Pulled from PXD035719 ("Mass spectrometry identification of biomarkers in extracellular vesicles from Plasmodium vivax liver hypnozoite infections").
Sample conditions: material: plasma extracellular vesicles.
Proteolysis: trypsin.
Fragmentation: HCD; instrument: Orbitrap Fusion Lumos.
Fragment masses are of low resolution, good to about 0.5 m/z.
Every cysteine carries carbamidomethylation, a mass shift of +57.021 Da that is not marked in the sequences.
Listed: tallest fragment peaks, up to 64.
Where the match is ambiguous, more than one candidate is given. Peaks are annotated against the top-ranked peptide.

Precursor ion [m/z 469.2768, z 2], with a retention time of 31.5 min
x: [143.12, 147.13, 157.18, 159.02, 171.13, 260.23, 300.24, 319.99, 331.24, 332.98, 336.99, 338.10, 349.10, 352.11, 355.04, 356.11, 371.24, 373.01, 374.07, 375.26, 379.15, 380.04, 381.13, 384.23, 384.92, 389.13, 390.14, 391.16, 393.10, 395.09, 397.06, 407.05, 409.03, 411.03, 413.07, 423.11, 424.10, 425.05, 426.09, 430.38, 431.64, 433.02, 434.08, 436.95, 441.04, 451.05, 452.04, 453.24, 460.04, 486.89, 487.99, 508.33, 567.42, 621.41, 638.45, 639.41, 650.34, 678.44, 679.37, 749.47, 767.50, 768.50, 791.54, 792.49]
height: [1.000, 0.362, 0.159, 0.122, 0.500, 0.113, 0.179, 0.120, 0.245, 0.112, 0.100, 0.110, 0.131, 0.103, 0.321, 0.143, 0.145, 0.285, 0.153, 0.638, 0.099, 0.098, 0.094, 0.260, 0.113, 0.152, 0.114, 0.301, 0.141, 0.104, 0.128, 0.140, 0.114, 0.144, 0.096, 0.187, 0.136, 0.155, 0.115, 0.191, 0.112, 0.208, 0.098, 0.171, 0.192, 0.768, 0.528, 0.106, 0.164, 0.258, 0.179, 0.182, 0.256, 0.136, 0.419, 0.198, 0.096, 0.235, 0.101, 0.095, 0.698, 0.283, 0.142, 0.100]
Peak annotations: 147.13 (y1 +K) | 260.23 (y2 +L) | 331.24 (y3 +A) | 430.38 (y4 +V) | 567.42 (y5 +H) | 638.45 (y6 +A) | 319.99 (y6 2+) | 767.50 (y7 +E) | 384.23 (y7 2+) | 441.04 (y8 2+ +L) | 171.13 (b2 +GL) | 300.24 (b3 +E) | 371.24 (b4 +A) | 508.33 (b5 +H) | 678.44 (b7 +VA) | 791.54 (b8 +L) | 621.41 (y6-NH3) | 749.47 (y7-H2O) | 143.12 (a2) | 639.41 (y6 isotope) | 679.37 (b7 isotope) | 768.50 (y7 isotope)
Suggested sequence: GLEAHVALK (99%)
Formula: C42H72N12O12 | Calculated monoisotopic mass: 936.5393 Da | Precursor mass error: -0.2 ppm | Intensity explained: 44% | Cleavages seen: 8 of 8 | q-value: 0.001 | Precursor neutral mass: 936.539 Da | Cleavage: one end was not made by the enzyme